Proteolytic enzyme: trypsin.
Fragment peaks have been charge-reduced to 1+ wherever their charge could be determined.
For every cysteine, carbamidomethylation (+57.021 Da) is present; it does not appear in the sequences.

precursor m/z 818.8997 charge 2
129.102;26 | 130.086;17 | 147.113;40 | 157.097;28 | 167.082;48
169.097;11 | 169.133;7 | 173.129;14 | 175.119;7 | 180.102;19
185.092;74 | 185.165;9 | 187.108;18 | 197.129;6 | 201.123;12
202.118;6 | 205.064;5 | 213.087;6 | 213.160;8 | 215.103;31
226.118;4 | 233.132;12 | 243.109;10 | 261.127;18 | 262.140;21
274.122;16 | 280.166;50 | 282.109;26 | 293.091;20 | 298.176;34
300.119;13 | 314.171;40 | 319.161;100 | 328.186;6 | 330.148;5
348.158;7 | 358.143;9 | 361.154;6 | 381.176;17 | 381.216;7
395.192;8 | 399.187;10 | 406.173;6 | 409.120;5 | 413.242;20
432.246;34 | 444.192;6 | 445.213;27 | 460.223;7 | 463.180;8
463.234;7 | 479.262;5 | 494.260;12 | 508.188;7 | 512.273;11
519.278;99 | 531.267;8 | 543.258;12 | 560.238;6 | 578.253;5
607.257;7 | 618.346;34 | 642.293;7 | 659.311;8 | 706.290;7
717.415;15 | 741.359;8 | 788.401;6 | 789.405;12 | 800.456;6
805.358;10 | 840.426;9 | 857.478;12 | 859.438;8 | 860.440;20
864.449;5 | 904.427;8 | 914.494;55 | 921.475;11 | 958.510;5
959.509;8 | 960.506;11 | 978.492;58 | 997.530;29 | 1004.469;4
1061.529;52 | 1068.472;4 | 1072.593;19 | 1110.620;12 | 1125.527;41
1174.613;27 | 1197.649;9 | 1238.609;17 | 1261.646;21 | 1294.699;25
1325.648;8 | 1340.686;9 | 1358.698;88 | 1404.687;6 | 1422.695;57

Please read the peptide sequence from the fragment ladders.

For precursor m/z 818.8997 and charge 2+: neutral mass 1635.785 Da.

The y-ion series, read from the C-terminus, with a start of 19.018 (water plus a proton):
y1 147.113: +128.095 = K
y2 262.140: +115.027 = D
y3 319.161: +57.021 = G
y4 432.246: +113.085 = L/I
y5 519.278: +87.032 = S
y6 618.346: +99.068 = V
y7 717.415: +99.069 = V
y8 864.449: +147.034 = M(+15.99)
y9 921.475: +57.026 = G
y10 978.492: +57.017 = G
y11 1125.527: +147.035 = M(+15.99)
y12 1238.609: +113.082 = L/I
y13 1325.648: +87.039 = S
y14 1422.695: +97.047 = P
Delta (MH+ - last y): 214.10 = perhaps D + V (order unknown)

b series from the N-terminal end, starting value H+ (1.007):
b2 215.103: +214.096 = perhaps D + V (order unknown)
b4 399.187: +184.084 = perhaps P + S (order unknown)
b5 512.273: +113.086 = L/I
b6 659.311: +147.038 = M(+15.99)

So far the sequence reads <gap 214.096>PSLM(ox)GGM(ox)VVSLGDK, with masses in place of the unread parts. L = Leu or Ile.

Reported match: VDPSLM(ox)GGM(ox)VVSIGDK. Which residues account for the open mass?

214.096: VD, 214.095 by calculation
Its calculated mass is 1635.785 Da, and the precursor gives 1635.785.

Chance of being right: 99%
Interpreted peaks: 129.102 is y1-H2O | 130.086 is y1-NH3 | 147.113 is y1 | 187.108 is a2 | 215.103 is b2 | 262.140 is y2 | 280.166 is int. PSL-H2O | 282.109 is int. DPS-H2O | 298.176 is int. PSL | 300.119 is int. DPS | 319.161 is y3 | 330.148 is int. SLM(ox)-H2O | 348.158 is int. SLM(ox) | 361.154 is int. GGM(ox)V | 381.176 is b4-H2O | 399.187 is b4 | 409.120 is int. M(ox)GGM(ox) | 432.246 is y4 | 445.213 is int. PSLM(ox) | 494.260 is b5-H2O | 512.273 is b5 | 519.278 is y5 | 618.346 is y6 | 659.311 is b6 | 717.415 is y7 | 800.456 is y8-CH4SO | 857.478 is y9-CH4SO | 864.449 is y8 | 914.494 is y10-CH4SO | 921.475 is y9 | 978.492 is y10 | 1061.529 is y11-CH4SO | 1125.527 is y11 | 1174.613 is y12-CH4SO | 1238.609 is y12 | 1261.646 is y13-CH4SO | 1325.648 is y13 | 1358.698 is y14-CH4SO | 1404.687 is y14-H2O | 1422.695 is y14